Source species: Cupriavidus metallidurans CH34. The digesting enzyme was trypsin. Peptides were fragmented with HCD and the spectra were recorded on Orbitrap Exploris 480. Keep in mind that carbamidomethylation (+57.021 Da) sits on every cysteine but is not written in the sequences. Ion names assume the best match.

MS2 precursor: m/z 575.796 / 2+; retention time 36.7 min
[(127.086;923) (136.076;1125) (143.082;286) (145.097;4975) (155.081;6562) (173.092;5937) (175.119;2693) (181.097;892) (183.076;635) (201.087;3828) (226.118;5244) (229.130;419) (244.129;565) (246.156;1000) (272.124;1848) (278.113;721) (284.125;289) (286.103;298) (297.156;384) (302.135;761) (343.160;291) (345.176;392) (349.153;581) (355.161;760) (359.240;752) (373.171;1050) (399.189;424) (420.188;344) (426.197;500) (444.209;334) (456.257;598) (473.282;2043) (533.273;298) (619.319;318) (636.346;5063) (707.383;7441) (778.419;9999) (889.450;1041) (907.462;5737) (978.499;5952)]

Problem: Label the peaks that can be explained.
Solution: 136.076 imm Y, 143.082 internal AA, 145.097 a2, 155.081 b2-H2O, 173.092 b2, 175.119 y1, 183.076 internal AE-H2O, 201.087 internal AE, 226.118 b3-H2O, 229.130 y2-NH3, 244.129 b3, 246.156 y2, 272.124 internal AEA, 278.113 internal YN, 284.125 internal TAE-H2O, 302.135 internal TAE, 343.160 internal AEAA, 345.176 a4, 349.153 internal AYN, 355.161 b4-H2O, 359.240 y3, 373.171 b4, 420.188 internal AAYN, 426.197 b5-H2O, 444.209 b5, 456.257 y4-NH3, 473.282 y4, 619.319 y5-NH3, 636.346 y5, 707.383 y6, 778.419 y7, 889.450 y8-H2O, 907.462 y8, 978.499 y9

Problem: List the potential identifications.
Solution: ATAEAAYNIAR
Match probability: 0.99

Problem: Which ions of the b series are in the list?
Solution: b2, b3, b4 and b5.